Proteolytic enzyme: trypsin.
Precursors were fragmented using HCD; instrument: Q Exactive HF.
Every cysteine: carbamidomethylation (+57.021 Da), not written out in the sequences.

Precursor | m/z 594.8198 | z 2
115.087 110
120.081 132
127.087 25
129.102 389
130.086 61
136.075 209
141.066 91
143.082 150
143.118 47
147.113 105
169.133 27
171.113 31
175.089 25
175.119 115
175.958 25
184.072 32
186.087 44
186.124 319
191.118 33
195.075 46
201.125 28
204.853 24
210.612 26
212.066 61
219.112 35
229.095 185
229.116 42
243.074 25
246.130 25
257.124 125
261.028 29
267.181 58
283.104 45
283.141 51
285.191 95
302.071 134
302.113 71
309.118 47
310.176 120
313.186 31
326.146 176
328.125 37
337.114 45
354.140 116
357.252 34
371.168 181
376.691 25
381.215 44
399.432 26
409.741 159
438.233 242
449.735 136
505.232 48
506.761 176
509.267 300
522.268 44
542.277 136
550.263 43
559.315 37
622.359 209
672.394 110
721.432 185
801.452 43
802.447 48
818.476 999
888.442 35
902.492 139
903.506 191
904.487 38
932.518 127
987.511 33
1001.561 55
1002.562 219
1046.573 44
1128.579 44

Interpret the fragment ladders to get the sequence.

The uncharged mass of the precursor at m/z 594.8198 (2+) is 1187.625 Da.

y ions: C-terminus first, starting mass water plus a proton (19.018):
y1 147.113: +128.095 = K
y2 310.176: +163.063 = Y
y3 381.215: +71.039 = A
y4 438.233: +57.018 = G
y5 509.267: +71.034 = A
y6 622.359: +113.092 = L/I
y7 721.432: +99.073 = V
y8 818.476: +97.044 = P
y9 932.518: +114.042 = N
y10 1046.573: +114.055 = N
Between the last y ion and the whole peptide (MH+): 142.06 = maybe A + A

b ladder from the N-terminus, baseline proton = 1.007:
b2 143.082: +142.075 = maybe A + A
b3 257.124: +114.042 = N
b4 371.168: +114.044 = N

So far the sequence reads <142.075>NNPVLAGAYK, with masses in place of the unread parts. Mass does not tell L from I, so L stands for either.

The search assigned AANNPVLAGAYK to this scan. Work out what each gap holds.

AA weighs 142.074, for the gap of 142.075.
The whole peptide comes to 1187.630 Da, against 1187.625 measured.

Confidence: very high
Fragment annotation:
* 115.087 = a2
* 129.102 = y1-H2O
* 130.086 = y1-NH3
* 136.075 = imm. Y
* 143.082 = b2
* 147.113 = y1
* 186.087 = int AN
* 229.095 = int NN
* 257.124 = b3
* 310.176 = y2
* 313.186 = int LAGA
* 326.146 = int NNP
* 354.140 = b4-NH3
* 371.168 = b4
* 381.215 = y3
* 409.741 = y8^2
* 438.233 = y4
* 509.267 = y5
* 550.263 = b6-NH3
* 622.359 = y6
* 721.432 = y7
* 801.452 = y8-NH3
* 818.476 = y8
* 932.518 = y9
* 1046.573 = y10